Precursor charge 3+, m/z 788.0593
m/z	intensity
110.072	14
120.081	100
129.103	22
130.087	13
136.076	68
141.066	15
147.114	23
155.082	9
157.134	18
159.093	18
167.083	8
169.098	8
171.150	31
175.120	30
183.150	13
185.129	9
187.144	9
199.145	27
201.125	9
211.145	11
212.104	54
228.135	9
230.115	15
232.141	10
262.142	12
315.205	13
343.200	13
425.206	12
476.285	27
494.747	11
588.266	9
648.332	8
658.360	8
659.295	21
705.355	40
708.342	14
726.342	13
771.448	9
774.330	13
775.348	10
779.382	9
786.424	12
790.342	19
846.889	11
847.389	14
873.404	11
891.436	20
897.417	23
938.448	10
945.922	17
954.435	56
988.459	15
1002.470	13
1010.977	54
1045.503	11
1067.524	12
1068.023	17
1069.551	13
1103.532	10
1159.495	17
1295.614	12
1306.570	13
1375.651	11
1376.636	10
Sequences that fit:
1. VVITGMGLVSVFGNDVDAYYDK	very strong, 99%
PTMs: none | Calculated monoisotopic mass: 2361.1562 Da | Error: -0.1 ppm | Explained intensity: 33% | Stretches of unproven order: I3-G7, V9-V11, G13-D15, D17-A18
Ions assigned: 120.08 is immonium F, 129.10 is y1-H2O, 130.09 is y1-NH3, 136.08 is immonium Y, 147.11 is y1, 171.15 is a2, 199.15 is b2, 262.14 is y2, 425.21 is y3, 588.27 is y4, 658.36 is b7, 771.45 is b8, 774.33 is y6, 873.40 is y7, 1159.50 is y10, 1306.57 is y11

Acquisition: Digestion was done with trypsin. Fragmented using HCD.